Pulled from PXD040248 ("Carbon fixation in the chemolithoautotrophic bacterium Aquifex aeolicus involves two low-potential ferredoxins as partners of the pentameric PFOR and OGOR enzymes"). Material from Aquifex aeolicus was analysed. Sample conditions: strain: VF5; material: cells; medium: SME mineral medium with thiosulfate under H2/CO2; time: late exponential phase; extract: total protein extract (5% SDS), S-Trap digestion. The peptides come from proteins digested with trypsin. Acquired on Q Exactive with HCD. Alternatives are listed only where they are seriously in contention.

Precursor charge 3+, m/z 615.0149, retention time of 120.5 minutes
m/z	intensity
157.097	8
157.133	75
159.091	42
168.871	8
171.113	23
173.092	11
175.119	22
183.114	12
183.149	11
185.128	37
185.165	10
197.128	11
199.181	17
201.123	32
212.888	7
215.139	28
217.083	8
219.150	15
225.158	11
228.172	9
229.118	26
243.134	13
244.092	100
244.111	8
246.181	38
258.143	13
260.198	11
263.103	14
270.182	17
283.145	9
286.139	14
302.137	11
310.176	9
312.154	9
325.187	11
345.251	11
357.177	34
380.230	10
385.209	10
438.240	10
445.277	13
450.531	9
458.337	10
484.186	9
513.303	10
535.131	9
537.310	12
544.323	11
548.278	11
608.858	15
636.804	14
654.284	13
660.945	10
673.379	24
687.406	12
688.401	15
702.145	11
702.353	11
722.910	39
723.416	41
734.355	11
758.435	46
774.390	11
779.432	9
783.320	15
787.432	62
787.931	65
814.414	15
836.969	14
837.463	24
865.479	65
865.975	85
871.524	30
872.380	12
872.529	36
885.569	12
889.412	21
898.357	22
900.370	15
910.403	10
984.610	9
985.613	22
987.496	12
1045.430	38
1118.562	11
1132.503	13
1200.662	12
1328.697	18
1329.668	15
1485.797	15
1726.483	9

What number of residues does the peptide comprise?
The peptide has 16 residues.

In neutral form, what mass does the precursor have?
Result 1842.023 Da; calc: (m/z − 1.00728) × 3.

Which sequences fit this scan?
LGVEVEYRPINDLVVK (99%)

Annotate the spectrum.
{"y2+ +VK": 246.181, "y3+ +V": 345.251, "y4+ +L": 458.337, "y6+ +ND": 687.406, "y10++": 608.858, "y11++ +E": 673.379, "y12++ +V": 722.910, "y13++ +E": 787.432, "y14++ +V": 836.969, "y15++ +G": 865.479, "b2+ +LG": 171.113, "b3+ +V": 270.182, "y2-H2O+": 228.172, "y12++ isotope": 723.416, "y13++ isotope": 787.931, "y14++ isotope": 837.463, "y15++ isotope": 865.975}

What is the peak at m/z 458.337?
It is y4+ at m/z 458.337: the last 4 residues (LVVK), charge 1+.

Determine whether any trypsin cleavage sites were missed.
Missed sites: 0.

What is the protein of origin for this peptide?
lipoate--protein ligase (aq_1952, O67765), residues 113 to 128.

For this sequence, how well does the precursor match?
The m/z should be 615.0156 in theory, so the error is -1.2 ppm.